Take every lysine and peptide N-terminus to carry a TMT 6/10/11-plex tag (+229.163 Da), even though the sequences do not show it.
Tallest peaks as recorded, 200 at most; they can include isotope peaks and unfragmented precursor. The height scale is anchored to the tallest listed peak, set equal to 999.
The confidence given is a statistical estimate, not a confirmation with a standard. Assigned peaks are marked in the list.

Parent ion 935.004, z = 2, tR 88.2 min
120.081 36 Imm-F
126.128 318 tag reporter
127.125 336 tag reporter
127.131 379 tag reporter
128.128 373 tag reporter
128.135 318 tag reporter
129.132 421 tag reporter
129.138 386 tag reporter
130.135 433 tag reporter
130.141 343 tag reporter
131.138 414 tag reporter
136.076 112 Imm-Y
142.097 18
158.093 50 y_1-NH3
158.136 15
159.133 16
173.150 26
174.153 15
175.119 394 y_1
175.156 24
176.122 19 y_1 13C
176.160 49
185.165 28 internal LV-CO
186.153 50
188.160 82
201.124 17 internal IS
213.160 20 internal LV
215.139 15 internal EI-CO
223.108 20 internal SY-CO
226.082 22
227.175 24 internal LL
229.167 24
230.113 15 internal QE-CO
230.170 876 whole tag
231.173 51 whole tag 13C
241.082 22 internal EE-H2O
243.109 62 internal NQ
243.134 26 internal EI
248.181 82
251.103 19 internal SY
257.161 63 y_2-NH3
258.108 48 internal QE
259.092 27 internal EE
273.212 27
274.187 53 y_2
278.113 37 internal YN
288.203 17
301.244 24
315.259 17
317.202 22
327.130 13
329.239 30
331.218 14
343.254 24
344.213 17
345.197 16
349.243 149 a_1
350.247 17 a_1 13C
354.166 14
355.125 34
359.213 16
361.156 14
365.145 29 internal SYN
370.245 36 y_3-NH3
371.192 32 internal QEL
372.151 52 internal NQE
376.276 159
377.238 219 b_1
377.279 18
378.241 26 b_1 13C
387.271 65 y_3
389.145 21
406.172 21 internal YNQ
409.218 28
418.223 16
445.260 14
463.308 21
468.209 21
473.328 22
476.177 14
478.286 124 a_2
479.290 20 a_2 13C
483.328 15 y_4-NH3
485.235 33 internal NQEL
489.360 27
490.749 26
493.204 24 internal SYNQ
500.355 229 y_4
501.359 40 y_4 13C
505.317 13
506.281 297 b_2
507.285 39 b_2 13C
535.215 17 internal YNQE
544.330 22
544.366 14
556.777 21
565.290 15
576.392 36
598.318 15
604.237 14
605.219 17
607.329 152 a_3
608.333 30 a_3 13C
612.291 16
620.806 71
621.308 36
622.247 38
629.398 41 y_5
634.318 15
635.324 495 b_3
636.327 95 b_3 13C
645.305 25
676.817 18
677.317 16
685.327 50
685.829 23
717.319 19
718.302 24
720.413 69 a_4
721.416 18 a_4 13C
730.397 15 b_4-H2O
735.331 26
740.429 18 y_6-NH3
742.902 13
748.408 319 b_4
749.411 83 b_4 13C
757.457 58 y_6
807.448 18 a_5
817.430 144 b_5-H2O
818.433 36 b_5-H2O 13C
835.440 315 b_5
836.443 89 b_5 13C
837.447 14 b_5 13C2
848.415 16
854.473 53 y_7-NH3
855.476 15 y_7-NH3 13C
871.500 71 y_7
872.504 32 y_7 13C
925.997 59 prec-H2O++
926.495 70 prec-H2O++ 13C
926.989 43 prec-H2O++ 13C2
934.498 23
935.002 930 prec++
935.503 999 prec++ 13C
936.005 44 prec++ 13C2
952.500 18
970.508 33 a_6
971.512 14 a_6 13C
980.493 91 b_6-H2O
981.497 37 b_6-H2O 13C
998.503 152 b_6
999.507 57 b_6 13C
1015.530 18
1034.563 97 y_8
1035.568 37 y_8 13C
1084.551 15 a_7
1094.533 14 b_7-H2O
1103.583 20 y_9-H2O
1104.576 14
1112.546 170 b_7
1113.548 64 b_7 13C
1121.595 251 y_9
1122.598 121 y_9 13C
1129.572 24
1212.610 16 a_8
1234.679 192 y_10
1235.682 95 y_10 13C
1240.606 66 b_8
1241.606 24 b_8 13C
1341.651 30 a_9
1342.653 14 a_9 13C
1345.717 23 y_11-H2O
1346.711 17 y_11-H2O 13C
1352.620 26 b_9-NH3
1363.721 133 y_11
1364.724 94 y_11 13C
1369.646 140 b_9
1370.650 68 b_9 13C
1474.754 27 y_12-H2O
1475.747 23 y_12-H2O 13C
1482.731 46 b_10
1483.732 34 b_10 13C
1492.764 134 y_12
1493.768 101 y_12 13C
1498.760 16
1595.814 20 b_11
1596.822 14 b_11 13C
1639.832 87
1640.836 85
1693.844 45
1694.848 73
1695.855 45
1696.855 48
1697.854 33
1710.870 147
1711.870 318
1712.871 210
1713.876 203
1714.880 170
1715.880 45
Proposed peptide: FEEISYNQELLVR, confident, 99%
Elemental formula: C82[13C]4H134N19[15N]O26
Matched intensity: 81%
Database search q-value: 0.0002
Residues whose order the peaks leave open: none

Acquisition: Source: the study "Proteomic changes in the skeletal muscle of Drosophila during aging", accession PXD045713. The analysed material came from Drosophila melanogaster. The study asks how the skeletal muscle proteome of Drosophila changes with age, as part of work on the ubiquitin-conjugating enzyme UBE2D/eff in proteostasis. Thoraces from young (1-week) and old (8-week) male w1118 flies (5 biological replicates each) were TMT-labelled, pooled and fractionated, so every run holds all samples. Recorded for this sample: run type: fraction series; strain: w1118; material: thorax (skeletal muscle), male; mixed conditions: age 1 week and 8 weeks; fraction: 15. Protein cleavage by trypsin. Instrument and fragmentation method: Orbitrap Fusion, HCD.